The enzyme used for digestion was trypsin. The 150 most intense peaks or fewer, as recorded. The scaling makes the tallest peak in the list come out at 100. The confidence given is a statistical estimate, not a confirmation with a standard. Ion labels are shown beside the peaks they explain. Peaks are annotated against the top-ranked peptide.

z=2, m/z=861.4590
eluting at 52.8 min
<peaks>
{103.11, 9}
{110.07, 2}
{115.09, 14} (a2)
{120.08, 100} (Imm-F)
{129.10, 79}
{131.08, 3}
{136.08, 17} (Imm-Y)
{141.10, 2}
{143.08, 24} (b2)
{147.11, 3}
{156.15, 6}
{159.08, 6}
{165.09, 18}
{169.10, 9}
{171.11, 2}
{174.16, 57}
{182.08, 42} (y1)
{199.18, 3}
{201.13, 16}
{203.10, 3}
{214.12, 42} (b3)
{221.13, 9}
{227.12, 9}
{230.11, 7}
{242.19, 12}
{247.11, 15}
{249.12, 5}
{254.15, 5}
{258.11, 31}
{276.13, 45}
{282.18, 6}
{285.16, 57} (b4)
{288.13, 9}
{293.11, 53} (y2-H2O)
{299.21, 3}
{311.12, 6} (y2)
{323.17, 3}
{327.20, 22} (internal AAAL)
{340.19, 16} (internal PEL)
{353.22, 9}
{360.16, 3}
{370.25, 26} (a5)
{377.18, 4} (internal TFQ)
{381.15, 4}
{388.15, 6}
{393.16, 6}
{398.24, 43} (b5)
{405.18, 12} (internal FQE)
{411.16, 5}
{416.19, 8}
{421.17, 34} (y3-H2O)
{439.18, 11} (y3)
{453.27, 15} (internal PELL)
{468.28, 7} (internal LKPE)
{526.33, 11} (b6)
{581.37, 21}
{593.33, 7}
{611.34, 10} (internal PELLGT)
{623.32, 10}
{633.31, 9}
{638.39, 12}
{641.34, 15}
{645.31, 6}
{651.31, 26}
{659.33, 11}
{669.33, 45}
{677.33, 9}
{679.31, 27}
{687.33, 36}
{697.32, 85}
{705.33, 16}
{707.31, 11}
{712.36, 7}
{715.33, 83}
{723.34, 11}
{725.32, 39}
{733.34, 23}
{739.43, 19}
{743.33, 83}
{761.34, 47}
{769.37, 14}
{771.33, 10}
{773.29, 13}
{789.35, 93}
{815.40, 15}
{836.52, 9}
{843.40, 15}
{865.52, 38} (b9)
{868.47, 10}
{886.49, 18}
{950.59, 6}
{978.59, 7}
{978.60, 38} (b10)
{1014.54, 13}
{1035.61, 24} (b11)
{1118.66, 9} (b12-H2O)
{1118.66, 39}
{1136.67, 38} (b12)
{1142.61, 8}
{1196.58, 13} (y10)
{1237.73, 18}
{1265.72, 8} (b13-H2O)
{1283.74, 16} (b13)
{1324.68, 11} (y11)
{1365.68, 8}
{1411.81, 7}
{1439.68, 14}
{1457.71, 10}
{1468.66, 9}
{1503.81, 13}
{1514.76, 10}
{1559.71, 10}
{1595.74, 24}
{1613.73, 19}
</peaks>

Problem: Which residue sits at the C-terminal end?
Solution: The residue is tyrosine (Y).

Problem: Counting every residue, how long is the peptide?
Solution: Peptide length = 16 residues.

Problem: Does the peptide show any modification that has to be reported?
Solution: No, none to report.

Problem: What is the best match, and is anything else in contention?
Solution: AAAALKPELLGTFQEY
Assignment confidence: high
Close rivals: none

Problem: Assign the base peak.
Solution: The peak at m/z 120.08 is assigned to Imm-F, which represents the immonium ion of phenylalanine.

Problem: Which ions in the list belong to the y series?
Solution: y1, y2, y3, y10 and y11.